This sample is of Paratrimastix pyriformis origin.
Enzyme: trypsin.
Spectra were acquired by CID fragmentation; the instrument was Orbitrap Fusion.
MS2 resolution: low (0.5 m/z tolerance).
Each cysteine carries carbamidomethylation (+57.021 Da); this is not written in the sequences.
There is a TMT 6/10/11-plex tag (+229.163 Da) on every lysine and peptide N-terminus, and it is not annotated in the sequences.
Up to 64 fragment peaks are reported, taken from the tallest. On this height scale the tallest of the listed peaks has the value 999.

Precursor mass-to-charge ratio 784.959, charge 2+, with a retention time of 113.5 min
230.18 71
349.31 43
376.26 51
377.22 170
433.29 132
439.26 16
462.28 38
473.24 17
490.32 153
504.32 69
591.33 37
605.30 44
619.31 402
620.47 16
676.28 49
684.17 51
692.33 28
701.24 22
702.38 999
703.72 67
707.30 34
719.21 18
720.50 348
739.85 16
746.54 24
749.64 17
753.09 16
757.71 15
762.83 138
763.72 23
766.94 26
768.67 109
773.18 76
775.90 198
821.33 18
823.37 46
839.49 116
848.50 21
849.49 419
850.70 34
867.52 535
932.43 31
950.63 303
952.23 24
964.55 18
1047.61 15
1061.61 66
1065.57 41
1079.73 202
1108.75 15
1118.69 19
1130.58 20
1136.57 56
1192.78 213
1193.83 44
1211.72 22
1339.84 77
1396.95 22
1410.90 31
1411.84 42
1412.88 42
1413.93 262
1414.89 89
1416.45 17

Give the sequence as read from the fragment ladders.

The precursor m/z of 784.959 at charge 2+ translates to a neutral mass of 1567.903 Da.

Series: y; read from: C-terminus; start: water plus a proton (19.018):
y1 376.26: +357.24 = K(+229.16)
y2 433.29: +57.03 = G
y3 504.32: +71.03 = A
y4 605.30: +100.98 = T
y5 702.38: +97.08 = P
y6 849.49: +147.11 = F
y7 950.63: +101.14 = T
y8 1079.73: +129.10 = E
y9 1192.78: +113.05 = L/I
From: last y ion; to: whole peptide (MH+); difference: 376.13 = F with the terminal +229.16

In the b series, reading runs from the N-terminus and begins at a proton (1.007):
b1 377.22: +376.21 = F with the terminal +229.16
b2 490.32: +113.10 = L/I
b3 619.31: +128.99 = E
b4 720.50: +101.19 = T
b5 867.52: +147.02 = F
b6 964.55: +97.03 = P
b7 1065.57: +101.02 = T
b8 1136.57: +71.00 = A
Last b ion to MH+ minus water: 414.33 = a gap that fits G + K(+229.16) (order open)

The matching peptide is FLETFPTAGK; 1567.902 Da is its calculated mass. Caveat: nothing in these steps tells L from I.

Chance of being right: 99%
Annotated peaks: 349.31 (a1), 376.26 (y1), 377.22 (b1), 433.29 (y2), 462.28 (a2), 490.32 (b2), 504.32 (y3), 591.33 (a3), 605.30 (y4), 619.31 (b3), 620.47 (b3 13C), 692.33 (a4), 702.38 (y5), 720.50 (b4), 775.90 (precursor-18^2), 839.49 (a5), 849.49 (y6), 867.52 (b5), 950.63 (y7), 964.55 (b6), 1047.61 (b7-18), 1061.61 (y8-18), 1065.57 (b7), 1079.73 (y8), 1136.57 (b8), 1192.78 (y9), 1193.83 (y9 13C)